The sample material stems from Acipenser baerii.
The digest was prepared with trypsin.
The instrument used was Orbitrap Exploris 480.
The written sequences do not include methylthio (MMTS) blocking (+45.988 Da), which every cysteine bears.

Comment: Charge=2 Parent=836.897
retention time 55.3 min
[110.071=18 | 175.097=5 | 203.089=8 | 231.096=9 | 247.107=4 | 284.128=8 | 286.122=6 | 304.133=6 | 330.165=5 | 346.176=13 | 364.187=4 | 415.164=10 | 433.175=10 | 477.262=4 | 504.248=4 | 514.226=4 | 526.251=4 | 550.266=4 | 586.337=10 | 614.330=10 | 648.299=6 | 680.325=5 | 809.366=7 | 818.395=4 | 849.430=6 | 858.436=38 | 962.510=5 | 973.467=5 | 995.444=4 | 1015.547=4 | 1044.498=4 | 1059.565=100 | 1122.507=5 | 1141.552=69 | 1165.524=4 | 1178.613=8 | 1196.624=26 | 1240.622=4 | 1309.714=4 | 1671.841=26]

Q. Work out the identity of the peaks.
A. y5 648.299, y7 +PL 858.436, y8 +D 973.467, y9 +A 1044.498, y10 +P 1141.552, y11 +V 1240.622, b3 +MAT 304.133, b4 +E 433.175, b3-H2O 286.122, b4-H2O 415.164, internal TEV 330.165, internal PLGEE 526.251

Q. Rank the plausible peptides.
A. MATEVPADPLGEEWK - high

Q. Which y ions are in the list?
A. y5, y7, y8, y9, y10 and y11.

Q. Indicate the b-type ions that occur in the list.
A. b3 and b4.

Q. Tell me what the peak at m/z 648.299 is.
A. m/z 648.299 corresponds to y5, i.e. the last 5 residues (GEEWK), charge 1+.

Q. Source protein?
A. 40S ribosomal protein S6 (EOD39_15036, A0A662YKH1, Acipenser ruthenus), residues 63 to 77 (shared; other genes: 1).